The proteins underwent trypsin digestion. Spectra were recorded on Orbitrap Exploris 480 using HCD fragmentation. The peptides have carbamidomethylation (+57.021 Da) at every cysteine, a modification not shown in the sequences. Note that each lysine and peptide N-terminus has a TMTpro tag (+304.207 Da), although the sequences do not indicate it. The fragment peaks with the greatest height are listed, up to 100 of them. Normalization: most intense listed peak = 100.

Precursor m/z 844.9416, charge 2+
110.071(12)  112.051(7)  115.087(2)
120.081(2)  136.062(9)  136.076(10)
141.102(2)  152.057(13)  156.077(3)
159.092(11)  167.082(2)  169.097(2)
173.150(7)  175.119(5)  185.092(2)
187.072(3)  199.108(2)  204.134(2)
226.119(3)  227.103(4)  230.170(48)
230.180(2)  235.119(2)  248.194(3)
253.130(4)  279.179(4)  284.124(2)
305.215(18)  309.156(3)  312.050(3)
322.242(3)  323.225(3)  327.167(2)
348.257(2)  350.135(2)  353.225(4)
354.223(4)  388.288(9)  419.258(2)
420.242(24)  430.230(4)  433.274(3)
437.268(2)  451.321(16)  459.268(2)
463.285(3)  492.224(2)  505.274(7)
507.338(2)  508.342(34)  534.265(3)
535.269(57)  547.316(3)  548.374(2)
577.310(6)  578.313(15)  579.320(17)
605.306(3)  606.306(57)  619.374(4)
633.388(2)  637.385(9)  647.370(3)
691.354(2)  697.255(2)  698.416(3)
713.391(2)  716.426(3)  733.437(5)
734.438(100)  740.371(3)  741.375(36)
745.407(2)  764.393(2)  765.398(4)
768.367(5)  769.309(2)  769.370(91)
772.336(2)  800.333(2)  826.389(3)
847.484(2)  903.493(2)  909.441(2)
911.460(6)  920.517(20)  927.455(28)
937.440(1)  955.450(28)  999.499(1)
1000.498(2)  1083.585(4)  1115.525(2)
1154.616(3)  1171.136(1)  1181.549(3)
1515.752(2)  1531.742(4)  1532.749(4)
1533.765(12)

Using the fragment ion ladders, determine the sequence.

The precursor's neutral mass is 1687.869 Da, given m/z 844.9416 and charge 2+.

From a start of water plus a proton (19.018), the y ions read from the C-terminal end:
y1 451.321: +432.303 = K(+304.21)
y2 508.342: +57.021 = G
y3 637.385: +129.043 = E
y4 734.438: +97.053 = P
y5 920.517: +186.079 = W
y6 1083.585: +163.068 = Y
y7 1154.616: +71.031 = A
The gap from the last y ion to the whole peptide (MH+) is 534.26, which corresponds to possibly D + D, after taking off the terminal +304.21

b fragments, read from the N-terminus, starting with one proton (1.007):
b1 420.242: +419.235 = D with the terminal +304.21
b2 535.269: +115.027 = D
b3 606.306: +71.037 = A
b4 769.370: +163.064 = Y
b5 955.450: +186.080 = W
b7 1181.549: +226.099 = a gap (could be E + P, in either order)
Between the last b ion and the whole peptide (MH+ - H2O): 489.32 = a gap (could be G + K(+304.21), in either order)

The matched sequence, DDAYWPEGK, has a theoretical mass of 1687.870 Da.

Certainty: 99%
Ions assigned:
* 734.438 = y(4)
* 769.370 = b(4)
* 535.269 = b(2)
* 606.306 = b(3)
* 741.375 = a(4)
* 508.342 = y(2)
* 955.450 = b(5)
* 927.455 = a(5)
* 420.242 = b(1)
* 920.517 = y(5)
* 305.215 = tag ion
* 451.321 = y(1)
* 578.313 = a(3)
* 159.092 = Imm-W
* 136.076 = Imm-Y
* 637.385 = y(3)
* 227.103 = int. PE
* 1083.585 = y(6)
* 619.374 = y(3)-18
* 1154.616 = y(7)
* 716.426 = y(4)-18
* 187.072 = int. DA
* 1181.549 = b(7)
* 903.493 = y(5)-17
* 284.124 = int. PEG
* 199.108 = int. PE-28
* 350.135 = int. DAY
* 937.440 = b(5)-18